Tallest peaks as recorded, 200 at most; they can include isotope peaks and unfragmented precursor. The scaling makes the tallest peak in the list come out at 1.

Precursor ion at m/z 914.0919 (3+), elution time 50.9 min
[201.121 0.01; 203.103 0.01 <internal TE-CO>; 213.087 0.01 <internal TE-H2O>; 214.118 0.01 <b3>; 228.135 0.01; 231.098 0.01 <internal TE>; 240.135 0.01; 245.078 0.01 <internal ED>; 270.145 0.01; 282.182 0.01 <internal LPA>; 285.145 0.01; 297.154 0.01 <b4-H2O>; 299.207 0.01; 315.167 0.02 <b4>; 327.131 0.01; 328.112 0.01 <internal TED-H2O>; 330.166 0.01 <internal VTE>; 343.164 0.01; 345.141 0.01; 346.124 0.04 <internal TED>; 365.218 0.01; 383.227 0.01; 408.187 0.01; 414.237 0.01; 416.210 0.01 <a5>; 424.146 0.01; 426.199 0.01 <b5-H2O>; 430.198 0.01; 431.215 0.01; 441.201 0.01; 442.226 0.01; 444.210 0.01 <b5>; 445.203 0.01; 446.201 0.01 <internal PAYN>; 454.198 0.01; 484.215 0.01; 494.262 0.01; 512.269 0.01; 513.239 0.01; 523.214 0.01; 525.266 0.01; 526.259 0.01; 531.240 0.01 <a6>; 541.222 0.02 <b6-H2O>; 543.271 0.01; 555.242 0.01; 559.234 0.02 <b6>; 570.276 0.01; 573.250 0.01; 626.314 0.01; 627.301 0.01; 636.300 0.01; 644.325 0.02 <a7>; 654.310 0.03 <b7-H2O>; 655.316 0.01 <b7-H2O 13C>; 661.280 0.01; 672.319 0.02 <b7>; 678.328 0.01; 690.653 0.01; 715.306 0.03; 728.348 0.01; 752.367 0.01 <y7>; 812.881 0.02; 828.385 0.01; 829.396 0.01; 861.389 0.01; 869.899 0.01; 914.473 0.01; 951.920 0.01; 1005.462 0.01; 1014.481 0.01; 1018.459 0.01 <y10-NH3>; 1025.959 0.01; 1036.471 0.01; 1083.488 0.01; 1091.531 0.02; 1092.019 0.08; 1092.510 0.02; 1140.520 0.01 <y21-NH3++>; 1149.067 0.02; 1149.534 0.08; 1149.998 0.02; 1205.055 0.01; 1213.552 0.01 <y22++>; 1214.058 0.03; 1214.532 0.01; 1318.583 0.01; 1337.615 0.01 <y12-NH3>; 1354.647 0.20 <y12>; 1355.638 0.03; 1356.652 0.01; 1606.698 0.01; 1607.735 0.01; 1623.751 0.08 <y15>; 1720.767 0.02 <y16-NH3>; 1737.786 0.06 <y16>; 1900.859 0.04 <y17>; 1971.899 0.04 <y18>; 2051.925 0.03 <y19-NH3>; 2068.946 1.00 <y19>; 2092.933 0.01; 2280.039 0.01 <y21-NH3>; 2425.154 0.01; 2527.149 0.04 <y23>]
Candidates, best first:
  GGVTEDLPAYNPGDYRPGEAYAQGSR [high]
PTMs: none; Molecular formula: C118H174N34O42; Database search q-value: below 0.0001; Protein: Senescence domain-containing protein (SMACR_00747, A0A8S8ZV82); Order taken from the database: G1-V3, P12-D14, Y15-E19, A20-R26

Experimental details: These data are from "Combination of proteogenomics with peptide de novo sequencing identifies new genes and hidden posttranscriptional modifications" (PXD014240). Taxon: Sordaria macrospora. Experimental condition: strain: R19027 (wild type); genotype: wild type; genome: PRJNA391581; material: mycelium; time: 7 days; medium: BMM liquid medium; method: trypsin digestion, pH 8. Peptides were generated by digestion with trypsin.